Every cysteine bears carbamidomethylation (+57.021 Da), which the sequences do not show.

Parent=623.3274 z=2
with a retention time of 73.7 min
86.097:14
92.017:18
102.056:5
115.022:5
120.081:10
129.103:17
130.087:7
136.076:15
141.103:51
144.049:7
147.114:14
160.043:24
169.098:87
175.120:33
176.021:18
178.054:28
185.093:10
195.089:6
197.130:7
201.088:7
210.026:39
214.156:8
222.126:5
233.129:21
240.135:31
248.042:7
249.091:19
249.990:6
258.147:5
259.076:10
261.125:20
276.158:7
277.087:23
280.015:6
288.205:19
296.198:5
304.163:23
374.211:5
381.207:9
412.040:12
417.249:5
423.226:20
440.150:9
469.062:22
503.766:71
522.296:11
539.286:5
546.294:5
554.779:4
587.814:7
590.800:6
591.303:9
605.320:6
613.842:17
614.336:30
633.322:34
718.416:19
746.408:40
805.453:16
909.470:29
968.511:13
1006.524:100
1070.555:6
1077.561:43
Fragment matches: 175.120 y1 +R, 288.205 y2 +L, 417.249 y3 +E, 546.294 y4 +E, 633.322 y5 +S, 746.408 y6 +L, 909.470 y7 +Y, 1006.524 y8 +P, 503.766 y8^2+, 1077.561 y9 +A, 539.286 y9^2+, 587.814 y10^2+ +P, 169.098 b2 +AP, 240.135 b3 +A, 222.126 b3-H2O, 141.103 a2, 233.129 int. PY-CO, 261.125 int. PY, 374.211 int. PYL, 86.097 L/I immonium, 102.056 E immonium, 136.076 Y immonium
Best candidate: APAPYLSEELR [almost certain, 99%]
Modified residues: none | Chemical formula: C56H88N14O18 | Calculated monoisotopic mass: 1244.6401 Da | Precursor mass error: +0.1 ppm | Cleavages seen: 10 of 10 | Precursor neutral mass: 1244.640 Da | Order taken from the database: none

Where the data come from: Digestion protease: trypsin. Mass spectrometer: Q Exactive.